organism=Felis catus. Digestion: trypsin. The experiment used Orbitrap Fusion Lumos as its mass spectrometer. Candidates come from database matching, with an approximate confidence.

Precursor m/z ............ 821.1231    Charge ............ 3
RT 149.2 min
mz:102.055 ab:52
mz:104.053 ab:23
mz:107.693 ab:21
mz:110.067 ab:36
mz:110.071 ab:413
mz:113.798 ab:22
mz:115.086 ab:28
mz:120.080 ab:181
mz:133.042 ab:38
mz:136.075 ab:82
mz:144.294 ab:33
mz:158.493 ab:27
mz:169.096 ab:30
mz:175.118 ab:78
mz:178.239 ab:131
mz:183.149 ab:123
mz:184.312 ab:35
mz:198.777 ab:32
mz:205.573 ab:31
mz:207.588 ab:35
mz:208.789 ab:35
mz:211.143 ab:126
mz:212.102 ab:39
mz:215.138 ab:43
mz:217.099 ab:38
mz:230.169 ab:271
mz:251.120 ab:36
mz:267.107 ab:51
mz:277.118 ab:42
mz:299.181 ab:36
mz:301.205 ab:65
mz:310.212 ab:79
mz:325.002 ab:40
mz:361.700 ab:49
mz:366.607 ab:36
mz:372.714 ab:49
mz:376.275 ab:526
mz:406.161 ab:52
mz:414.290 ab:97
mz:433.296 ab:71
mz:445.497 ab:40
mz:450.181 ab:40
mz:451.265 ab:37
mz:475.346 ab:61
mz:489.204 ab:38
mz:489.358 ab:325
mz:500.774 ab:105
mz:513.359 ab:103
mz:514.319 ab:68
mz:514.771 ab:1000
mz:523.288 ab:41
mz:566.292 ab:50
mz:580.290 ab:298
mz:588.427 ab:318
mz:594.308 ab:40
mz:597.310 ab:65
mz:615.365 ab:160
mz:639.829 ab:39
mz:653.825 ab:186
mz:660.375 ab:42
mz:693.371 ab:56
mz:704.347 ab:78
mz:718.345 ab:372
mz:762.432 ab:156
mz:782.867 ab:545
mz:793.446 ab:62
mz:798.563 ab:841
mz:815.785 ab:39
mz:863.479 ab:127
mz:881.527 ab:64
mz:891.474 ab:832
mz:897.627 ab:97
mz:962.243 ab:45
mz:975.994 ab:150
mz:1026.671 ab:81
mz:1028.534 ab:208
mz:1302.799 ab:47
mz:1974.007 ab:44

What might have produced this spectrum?
[TMT6plex]-GNITFEHMFEEVPIVIK[TMT6plex]
Chance of being right: 99%

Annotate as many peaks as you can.
376.28: y1, 489.36: y2, 588.43: y3, 798.56: y5, 897.63: y6, 1026.67: y7, 514.32: b3, 615.37: b4, 762.43: b5, 891.47: b6, 1028.53: b7, 514.77: b7++, 580.29: b8++, 653.83: b9++, 718.35: b10++, 782.87: b11++, 863.48: a6, 183.15: internal PI-CO, 211.14: internal PI, 215.14: internal IT, 267.11: internal EH, 277.12: internal FE, 310.21: internal VPI, 406.16: internal FEE, 102.06: imm(E), 104.05: imm(M), 110.07: imm(H), 120.08: imm(F), 230.17: tag ion